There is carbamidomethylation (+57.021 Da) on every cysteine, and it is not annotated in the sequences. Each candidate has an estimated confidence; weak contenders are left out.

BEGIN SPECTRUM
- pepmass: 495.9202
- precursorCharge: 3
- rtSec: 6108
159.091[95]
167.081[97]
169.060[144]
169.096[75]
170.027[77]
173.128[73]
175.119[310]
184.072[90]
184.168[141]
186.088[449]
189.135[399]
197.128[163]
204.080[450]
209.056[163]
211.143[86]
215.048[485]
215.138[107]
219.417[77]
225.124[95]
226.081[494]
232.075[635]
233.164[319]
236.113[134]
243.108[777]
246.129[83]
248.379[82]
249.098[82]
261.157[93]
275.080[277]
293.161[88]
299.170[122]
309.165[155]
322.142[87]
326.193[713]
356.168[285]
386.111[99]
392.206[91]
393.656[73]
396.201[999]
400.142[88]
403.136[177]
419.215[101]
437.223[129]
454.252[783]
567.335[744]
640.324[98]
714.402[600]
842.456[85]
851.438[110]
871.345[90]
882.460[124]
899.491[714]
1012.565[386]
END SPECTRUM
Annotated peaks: y1 +R[Methyl] (189.135); y2 +H (326.193); y3 +Q (454.252); y4 +L (567.335); y5 +F (714.402); y6 +Q (842.456); y7 +G (899.491); y8 +L (1012.565); b2 +AC (232.075); y2-NH3 (309.165); y3-NH3 (437.223); y7-NH3 (882.460); a2 (204.080); internal-GQ (186.088); internal-FL-CO (233.164); internal-NQ (243.108); internal-FL (261.157); internal-CN (275.080); internal-QLG (299.170); internal-CNQ (403.136)
Interpretation: ACNQLGQFLQHR[Methyl]
Chance of being right: 85%
Not ruled out: none in contention
Monoisotopic mass: 1484.7307 Da
Share of listed intensity explained: 60%
Order not shown by the fragments: A1-C2, N3-Q4

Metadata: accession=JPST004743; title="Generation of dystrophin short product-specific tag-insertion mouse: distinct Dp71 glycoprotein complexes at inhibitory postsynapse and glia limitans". The sample was taken from Mus musculus. Proteins were digested with trypsin. Recorded with HCD fragmentation (instrument: Q Exactive).